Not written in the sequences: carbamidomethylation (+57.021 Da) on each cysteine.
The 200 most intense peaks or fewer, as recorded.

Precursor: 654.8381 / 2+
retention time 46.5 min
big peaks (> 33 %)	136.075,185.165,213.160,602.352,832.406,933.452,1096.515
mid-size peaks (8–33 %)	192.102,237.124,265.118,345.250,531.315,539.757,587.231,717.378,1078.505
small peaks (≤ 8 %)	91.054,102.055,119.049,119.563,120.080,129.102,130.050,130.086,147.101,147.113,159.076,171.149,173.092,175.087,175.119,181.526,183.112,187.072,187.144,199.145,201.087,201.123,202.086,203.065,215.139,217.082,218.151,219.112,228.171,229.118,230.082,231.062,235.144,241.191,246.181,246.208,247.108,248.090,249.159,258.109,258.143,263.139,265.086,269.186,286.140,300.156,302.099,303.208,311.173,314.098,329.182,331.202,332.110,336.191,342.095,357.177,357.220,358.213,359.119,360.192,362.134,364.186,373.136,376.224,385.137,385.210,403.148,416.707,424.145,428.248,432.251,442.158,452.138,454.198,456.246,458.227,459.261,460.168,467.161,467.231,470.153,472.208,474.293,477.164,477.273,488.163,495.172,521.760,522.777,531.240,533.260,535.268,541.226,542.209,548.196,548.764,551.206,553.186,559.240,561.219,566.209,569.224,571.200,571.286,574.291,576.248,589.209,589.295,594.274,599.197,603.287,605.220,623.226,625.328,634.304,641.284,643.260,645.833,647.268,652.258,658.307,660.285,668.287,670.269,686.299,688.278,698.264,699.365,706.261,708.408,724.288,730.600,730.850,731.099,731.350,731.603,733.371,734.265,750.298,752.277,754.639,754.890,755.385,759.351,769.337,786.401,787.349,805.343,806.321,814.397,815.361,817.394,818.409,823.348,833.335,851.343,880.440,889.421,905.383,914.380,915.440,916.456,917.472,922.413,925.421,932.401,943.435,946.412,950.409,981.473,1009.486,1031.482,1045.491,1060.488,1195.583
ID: LVYTN[Deamidated]DAGEVVK - 0.99
Calculated mass: 1307.6609 Da
Error: +0.6 ppm
Share of listed intensity explained: 76%
Bonds covered: 11 of 11
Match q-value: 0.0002
Order not fixed by the main ion series: none
Peaks accounted for:
102.055	Imm-E
129.102	y1-H2O
130.086	y1-NH3
136.075	Imm-Y
147.113	y1
159.076	internal-DA-CO
171.149	internal-VV-CO
185.165	a2
187.072	internal-DA
199.145	internal-VV
201.123	internal-EV-CO
203.065	internal-N[Deamidated]D-CO
213.160	b2
217.082	internal-TN[Deamidated]
228.171	y2-H2O
229.118	internal-EV
231.062	internal-N[Deamidated]D
235.144	internal-VY-CO
237.124	internal-YT-CO
246.181	y2
247.108	internal-YT-H2O
258.109	internal-AGE
263.139	internal-VY
265.118	internal-YT
286.140	internal-GEV
302.099	internal-N[Deamidated]DA
314.098	internal-TN[Deamidated]D-H2O
332.110	internal-TN[Deamidated]D
345.250	y3
357.177	internal-AGEV
358.213	b3-H2O
359.119	internal-N[Deamidated]DAG
364.186	internal-VYT
373.136	internal-DAGE
376.224	b3
385.210	internal-GEVV
403.148	internal-TN[Deamidated]DA
416.707	y8^2
458.227	y9-H2O^2
459.261	b4-H2O
467.231	y9^2
474.293	y4
477.273	b4
495.172	internal-YTN[Deamidated]D
531.315	y5
539.757	y10-H2O^2
548.764	y10^2
574.291	b5-H2O
589.295	y11-H2O^2
602.352	y6
645.833	parent-H2O^2
699.365	y7-H2O
717.378	y7
814.397	y8-H2O
832.406	y8
915.440	y9-H2O
933.452	y9
946.412	b9-H2O
1045.491	b10-H2O
1078.505	y10-H2O
1096.515	y10
1195.583	y11

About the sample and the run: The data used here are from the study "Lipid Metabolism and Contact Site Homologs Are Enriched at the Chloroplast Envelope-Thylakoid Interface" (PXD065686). The biological material was derived from Lathyrus oleraceus. Sample details: material: chloroplast membrane fraction; extract: sucrose gradient membrane fraction, in-gel tryptic digest. Digestion was done with trypsin. The mass spectrometer used for acquisition was Orbitrap Eclipse.